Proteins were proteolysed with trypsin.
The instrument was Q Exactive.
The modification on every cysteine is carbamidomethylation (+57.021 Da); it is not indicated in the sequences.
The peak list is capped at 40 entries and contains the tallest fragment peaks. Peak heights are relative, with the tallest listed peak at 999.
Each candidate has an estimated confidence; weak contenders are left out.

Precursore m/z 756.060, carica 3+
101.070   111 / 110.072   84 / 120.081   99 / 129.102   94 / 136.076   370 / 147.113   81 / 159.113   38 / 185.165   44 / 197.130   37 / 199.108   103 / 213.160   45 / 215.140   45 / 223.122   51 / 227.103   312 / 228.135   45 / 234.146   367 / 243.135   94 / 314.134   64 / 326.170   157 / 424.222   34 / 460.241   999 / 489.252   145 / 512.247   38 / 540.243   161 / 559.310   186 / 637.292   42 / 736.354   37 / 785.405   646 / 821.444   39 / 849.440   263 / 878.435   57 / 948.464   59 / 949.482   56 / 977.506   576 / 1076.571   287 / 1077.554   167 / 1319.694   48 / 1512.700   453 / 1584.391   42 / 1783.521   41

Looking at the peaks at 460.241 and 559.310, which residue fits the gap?
The observed gap, 99.069, agrees with the residue mass of valine (V), 99.068.

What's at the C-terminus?
Lysine, K.

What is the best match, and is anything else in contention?
VSSEHPVLQVIEYPEVPESK
Assignment confidence: 99%

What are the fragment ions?
mz,ion
147.11,y1 +K
234.15,y2 +S
460.24,y4 +PE
559.31,y5 +V
785.41,y7 +PE
948.46,y8 +Y
540.24,b5
637.29,b6 +P
736.35,b7 +V
849.44,b8 +L
977.51,b9 +Q
489.25,b9++
1076.57,b10 +V
129.10,y1-H2O
159.11,a2
512.25,a5
185.17,internal VL-CO
197.13,internal PV
199.11,internal PE-CO
213.16,internal VL
215.14,internal IE-CO
227.10,internal PE
228.14,internal QV
243.14,internal IE
314.13,internal PES
326.17,internal PEV
101.07,imm(Q)
110.07,imm(H)
136.08,imm(Y)

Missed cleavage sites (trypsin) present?
No, none.

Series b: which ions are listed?
b5, b6, b7, b8, b9 and b10.

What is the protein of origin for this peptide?
Lipopolysaccharide biosynthesis protein (TPE_1068, S6A8C0, Treponema pedis), residues 271 to 290.